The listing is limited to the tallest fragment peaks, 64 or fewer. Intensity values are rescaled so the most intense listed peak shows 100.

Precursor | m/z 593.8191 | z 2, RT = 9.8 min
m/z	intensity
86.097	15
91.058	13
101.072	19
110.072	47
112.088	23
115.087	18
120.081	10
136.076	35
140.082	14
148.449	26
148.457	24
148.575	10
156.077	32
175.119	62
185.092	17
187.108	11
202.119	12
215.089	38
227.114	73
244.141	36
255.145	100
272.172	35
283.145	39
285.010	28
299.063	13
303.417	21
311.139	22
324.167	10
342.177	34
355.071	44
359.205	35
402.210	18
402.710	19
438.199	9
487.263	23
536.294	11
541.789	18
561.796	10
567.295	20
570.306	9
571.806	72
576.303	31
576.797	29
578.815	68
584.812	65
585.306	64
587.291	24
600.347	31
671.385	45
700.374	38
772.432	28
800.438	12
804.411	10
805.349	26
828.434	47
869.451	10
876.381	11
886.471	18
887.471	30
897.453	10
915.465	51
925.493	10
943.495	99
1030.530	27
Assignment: SRGNTALQSPR [secure, 99%]
Elemental formula: C47H83N19O17
Matched intensity: 56%
Backbone bonds with an ion: 9 of 10
Source protein: HTH luxR-type domain-containing protein (NITINOP_2762, A0A0S4KYT6)
Location: 3-13
Protein's organism: Candidatus Nitrospira
Neutral mass: 1185.624 Da
Annotated peaks: 86.097 = imm. L/I, 101.072 = imm. Q, 112.088 = imm. R-NH3, 175.119 = y1, 185.092 = internal-SP, 227.114 = b2-NH3, 244.141 = b2, 255.145 = y2-NH3, 272.172 = y2, 342.177 = y3-NH3, 359.205 = y3, 487.263 = y4, 541.789 = y10-NH3^2+, 584.812 = prec-H2O^2+, 585.306 = prec-NH3^2+, 587.291 = b6, 600.347 = y5, 671.385 = y6, 700.374 = b7, 772.432 = y7, 800.438 = a8, 828.434 = b8, 869.451 = y8-NH3, 886.471 = y8, 887.471 = a9, 897.453 = b9-H2O, 915.465 = b9, 925.493 = y9-H2O, 943.495 = y9

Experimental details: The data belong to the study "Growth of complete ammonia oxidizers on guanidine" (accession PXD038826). The sample was prepared from Candidatus Nitrospira inopinata. Proteolysis: trypsin. Instrument: Q Exactive HF (fragmentation by HCD).